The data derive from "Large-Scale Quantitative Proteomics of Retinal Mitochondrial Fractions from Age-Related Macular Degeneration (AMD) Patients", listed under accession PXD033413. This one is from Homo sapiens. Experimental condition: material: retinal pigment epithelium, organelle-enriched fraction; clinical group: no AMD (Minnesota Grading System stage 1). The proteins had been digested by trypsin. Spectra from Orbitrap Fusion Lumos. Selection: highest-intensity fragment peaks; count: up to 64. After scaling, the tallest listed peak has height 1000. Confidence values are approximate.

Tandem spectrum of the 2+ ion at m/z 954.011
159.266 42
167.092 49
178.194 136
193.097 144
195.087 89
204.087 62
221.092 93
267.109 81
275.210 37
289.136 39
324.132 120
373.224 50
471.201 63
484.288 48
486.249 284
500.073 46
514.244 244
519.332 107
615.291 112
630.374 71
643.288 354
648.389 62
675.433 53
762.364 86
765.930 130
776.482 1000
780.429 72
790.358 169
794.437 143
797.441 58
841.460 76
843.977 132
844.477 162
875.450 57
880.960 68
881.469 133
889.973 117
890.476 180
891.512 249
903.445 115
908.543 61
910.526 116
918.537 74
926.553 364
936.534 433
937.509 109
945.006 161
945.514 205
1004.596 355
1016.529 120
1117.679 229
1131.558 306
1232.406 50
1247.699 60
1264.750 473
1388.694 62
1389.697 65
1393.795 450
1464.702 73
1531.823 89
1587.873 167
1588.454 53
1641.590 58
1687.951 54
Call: GYVGHEFILDTRPFKK, 99%
PTMs: none; Formula: C90H135N23O23; Monoisotopic mass: 1906.0101 Da; Matched intensity: 71%; Measured neutral mass: 1906.007 Da
Fragment annotation: internal GH-CO = 167.092 | a2 = 193.097 | internal GH = 195.087 | b2 = 221.092 | internal HE = 267.109 | y2 = 275.210 | internal GHE = 324.132 | internal PFK = 373.224 | internal GHEF = 471.201 | a5 = 486.249 | b5 = 514.244 | y4 = 519.332 | a6 = 615.291 | b6 = 643.288 | y5 = 675.433 | a7 = 762.364 | y12++ = 765.930 | y6 = 776.482 | b7 = 790.358 | y13++ = 794.437 | y14++ = 843.977 | y14++ iso1 = 844.477 | a8 = 875.450 | b15++ = 880.960 | y7 = 891.512 | b8 = 903.445 | precursor-H2O++ = 945.006 | precursor-NH3++ = 945.514 | y8 = 1004.596 | b9 = 1016.529 | y9 = 1117.679 | b10 = 1131.558 | y10 = 1264.750 | b12 = 1388.694 | b12 iso1 = 1389.697 | y11 = 1393.795 | y13 = 1587.873